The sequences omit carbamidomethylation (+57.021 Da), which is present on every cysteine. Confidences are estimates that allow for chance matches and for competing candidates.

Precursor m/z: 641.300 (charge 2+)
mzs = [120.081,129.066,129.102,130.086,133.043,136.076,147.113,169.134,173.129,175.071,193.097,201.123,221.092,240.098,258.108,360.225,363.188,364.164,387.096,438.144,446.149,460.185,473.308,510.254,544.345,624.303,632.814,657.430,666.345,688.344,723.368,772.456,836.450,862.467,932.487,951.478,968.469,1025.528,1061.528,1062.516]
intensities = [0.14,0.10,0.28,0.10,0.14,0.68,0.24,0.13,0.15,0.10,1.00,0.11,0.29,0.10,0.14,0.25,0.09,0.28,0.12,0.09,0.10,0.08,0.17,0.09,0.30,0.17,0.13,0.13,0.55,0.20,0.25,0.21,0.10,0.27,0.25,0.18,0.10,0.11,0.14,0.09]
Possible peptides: {"DSQDIVNFSEK": "99%"}
Chemical formula: C54H84N14O22
Explained intensity: 26%
Cleavages seen: 7 of 10
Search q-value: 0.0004
Measured neutral mass: 1280.585 Da
Residues the ladder does not order: D1-Q3, S9-E10
Ion assignments: 120.081 [immonium F], 129.102 [y1-18], 130.086 [y1-17], 147.113 [y1], 175.071 [a2], 363.188 [y3], 446.149 [b4], 510.254 [y4], 624.303 [y5], 723.368 [y6], 836.450 [y7], 951.478 [y8], 1061.528 [y9-18], 1062.516 [y9-17]

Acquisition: Recorded for this sample: organism: Metallosphaera javensis and Candidatus Micrarchaeota ARM-1; material: whole cells; treatment: co-culture with symbiont ARM-1. The sample was digested using trypsin. Fragmentation was carried out by HCD, with Orbitrap Exploris 480 as the instrument.